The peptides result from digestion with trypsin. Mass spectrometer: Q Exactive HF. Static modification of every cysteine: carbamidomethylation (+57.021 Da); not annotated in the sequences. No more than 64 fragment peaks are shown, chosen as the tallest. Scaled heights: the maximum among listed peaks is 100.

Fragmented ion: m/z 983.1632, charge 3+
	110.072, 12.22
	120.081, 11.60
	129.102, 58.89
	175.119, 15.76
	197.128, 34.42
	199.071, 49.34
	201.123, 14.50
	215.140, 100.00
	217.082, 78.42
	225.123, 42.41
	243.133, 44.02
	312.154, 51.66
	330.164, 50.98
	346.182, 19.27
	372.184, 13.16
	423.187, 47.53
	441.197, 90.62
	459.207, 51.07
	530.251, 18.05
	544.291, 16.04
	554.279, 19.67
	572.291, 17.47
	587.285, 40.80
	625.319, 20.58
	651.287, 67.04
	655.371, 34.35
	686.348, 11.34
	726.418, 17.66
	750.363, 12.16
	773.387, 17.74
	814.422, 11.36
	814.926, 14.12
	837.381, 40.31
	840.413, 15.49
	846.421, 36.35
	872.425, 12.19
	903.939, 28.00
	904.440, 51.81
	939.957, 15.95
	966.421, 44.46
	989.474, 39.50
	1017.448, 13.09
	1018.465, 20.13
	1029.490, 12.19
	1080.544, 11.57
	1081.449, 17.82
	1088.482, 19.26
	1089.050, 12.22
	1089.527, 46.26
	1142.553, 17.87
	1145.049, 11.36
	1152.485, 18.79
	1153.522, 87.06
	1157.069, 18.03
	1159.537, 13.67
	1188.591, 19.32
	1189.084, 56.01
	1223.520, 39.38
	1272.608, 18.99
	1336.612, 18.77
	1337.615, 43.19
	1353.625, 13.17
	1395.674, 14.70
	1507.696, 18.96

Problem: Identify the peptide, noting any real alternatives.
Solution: ELSEIAQSIVAN(+0.98)GKGILAADESVGTM(+15.99)GNR - 95%

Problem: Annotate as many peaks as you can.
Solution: y1 175.119, y3 346.182, y6 651.287, y7 750.363, y8 837.381, y9 966.421, y10 1081.449, y11 1152.485, y12 1223.520, y13 1336.612, y17(2+) 846.421, y18(2+) 903.939, y22(2+) 1089.050, y24(2+) 1188.591, b2 243.133, b3 330.164, b4 459.207, b5 572.291, y6-CH4SO 587.285, y8-CH4SO 773.387, y12-CH4SO 1159.537, y13-CH4SO 1272.608, y17-CH4SO(2+) 814.422, y22-NH3(2+) 1080.544, b2-H2O 225.123, b3-H2O 312.154, b4-H2O 441.197, b5-H2O 554.279, b6-H2O 625.319, b8-H2O 840.413, a2 215.140, internal-SE-H2O 199.071, internal-LS 201.123, internal-SE 217.082, internal-AN(+0.98)GK 372.184, y17-CH4SO(2+) 13C 814.926, y18(2+) 13C 904.440

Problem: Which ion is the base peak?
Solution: m/z 215.140 is labelled a2, which refers to the first 2 residues (EL), charge 1+, minus CO.